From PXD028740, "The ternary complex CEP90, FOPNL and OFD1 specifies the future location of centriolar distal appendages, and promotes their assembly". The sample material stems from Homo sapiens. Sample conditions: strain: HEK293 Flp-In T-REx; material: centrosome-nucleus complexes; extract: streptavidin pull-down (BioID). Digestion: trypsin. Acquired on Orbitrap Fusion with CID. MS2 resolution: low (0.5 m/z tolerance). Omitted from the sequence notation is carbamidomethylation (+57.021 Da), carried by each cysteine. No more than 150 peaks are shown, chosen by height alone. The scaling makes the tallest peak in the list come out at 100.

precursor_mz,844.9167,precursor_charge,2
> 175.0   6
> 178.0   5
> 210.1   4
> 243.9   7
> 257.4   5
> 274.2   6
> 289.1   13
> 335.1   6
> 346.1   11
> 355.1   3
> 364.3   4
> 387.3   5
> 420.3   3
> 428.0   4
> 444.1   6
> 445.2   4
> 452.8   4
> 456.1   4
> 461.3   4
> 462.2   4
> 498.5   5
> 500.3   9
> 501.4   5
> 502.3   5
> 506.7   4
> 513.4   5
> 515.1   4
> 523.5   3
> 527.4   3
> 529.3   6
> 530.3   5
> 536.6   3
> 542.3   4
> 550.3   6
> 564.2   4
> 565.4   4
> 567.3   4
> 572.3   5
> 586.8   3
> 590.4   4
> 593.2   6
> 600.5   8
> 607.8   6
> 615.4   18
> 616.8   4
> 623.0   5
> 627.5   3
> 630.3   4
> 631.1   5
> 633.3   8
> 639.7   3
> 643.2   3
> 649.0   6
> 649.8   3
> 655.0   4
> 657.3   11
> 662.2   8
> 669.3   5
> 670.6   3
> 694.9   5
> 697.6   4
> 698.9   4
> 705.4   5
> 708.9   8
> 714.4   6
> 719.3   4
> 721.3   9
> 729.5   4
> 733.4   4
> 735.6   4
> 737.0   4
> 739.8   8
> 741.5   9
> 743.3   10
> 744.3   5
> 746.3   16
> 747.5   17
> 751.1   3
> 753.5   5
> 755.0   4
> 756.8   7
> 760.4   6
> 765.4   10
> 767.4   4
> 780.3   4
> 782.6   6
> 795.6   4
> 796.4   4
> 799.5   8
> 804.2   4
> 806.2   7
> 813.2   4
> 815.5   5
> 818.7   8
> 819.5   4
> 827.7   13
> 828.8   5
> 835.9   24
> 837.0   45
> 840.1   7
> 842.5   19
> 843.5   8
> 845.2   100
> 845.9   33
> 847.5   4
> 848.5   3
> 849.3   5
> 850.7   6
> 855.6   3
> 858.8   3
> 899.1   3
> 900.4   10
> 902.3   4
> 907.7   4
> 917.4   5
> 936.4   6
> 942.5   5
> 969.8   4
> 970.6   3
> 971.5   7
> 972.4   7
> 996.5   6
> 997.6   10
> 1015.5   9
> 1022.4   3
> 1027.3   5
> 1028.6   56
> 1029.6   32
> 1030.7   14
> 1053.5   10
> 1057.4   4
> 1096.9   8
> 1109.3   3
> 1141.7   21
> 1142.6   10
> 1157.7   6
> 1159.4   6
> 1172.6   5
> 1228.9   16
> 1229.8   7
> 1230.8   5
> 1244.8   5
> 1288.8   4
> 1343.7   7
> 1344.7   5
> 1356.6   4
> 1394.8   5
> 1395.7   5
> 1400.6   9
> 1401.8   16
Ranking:
  CQGDSLGEVQDLLVR (99%)
Modified residues: only the fixed ones; Chemical formula: C69H117N21O26S; Theoretical neutral mass: 1687.8199 Da; Mass error: -0.6 ppm; Bonds covered: 12 of 14; From protein: Bromodomain adjacent to zinc finger domain protein 2A (BAZ2A, Q9UIF9); Precursor neutral mass: 1687.819 Da; Stretches of unproven order: C1-Q2, D4-S5
Interpreted peaks:
mz,ion
175.0,y1
274.2,y2
387.3,y3
500.3,y4
615.4,y5
743.3,y6
842.5,y7
971.5,y8
1028.6,y9
1141.7,y10
1343.7,y12
1400.6,y13
289.1,b2
346.1,b3
847.5,b8
444.1,b4-17
643.2,b6-18
1057.4,b10-17
633.3,a6
835.9,parent-18^2+
744.3,y6 13C
843.5,y7 13C
1029.6,y9 13C
1142.6,y10 13C
1344.7,y12 13C